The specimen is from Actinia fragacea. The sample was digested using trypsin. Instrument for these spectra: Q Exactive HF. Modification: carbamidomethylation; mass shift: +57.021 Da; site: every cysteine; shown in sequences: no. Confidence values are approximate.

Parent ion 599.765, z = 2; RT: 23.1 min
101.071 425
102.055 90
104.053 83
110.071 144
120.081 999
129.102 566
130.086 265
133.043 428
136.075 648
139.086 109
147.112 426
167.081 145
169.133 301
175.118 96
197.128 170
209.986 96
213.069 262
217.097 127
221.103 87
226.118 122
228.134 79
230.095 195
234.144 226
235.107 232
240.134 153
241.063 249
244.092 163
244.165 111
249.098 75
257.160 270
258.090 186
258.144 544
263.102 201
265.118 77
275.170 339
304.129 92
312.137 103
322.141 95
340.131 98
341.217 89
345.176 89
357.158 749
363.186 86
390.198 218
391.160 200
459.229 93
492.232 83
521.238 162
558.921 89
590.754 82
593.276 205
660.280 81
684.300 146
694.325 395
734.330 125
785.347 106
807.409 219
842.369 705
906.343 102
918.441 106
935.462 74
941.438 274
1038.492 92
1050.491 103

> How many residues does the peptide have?
It contains 10 residues.

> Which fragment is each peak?
ion	m/z
y1	147.112
y2	275.170
y3	390.198
y4	521.238
y5	684.300
y6	785.347
y7	842.369
y8	941.438
y9	1038.492
b2	258.090
b3	357.158
y1-H2O	129.102
y1-NH3	130.086
y2-H2O	257.160
y2-NH3	258.144
b6-H2O	660.280
b8-H2O	906.343
a1	133.043
a2	230.095
p-H2O^2	590.754
int PV-CO	169.133
int PV	197.128
int DQ	244.092
int TY	265.118
int GTY-H2O	304.129
int GTY	322.141
Imm-Q	101.071
Imm-M	104.053
Imm-Y	136.075

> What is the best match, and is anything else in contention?
#1 CPVGTYMDQK [99%]

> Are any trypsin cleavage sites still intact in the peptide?
No missed cleavages.

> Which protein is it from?
Uncharacterized protein LOC116308701 (LOC116308701, A0A6P8J5P9, Actinia tenebrosa), residues 646 to 655.

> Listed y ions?
y1, y2, y3, y4, y5, y6, y7, y8 and y9.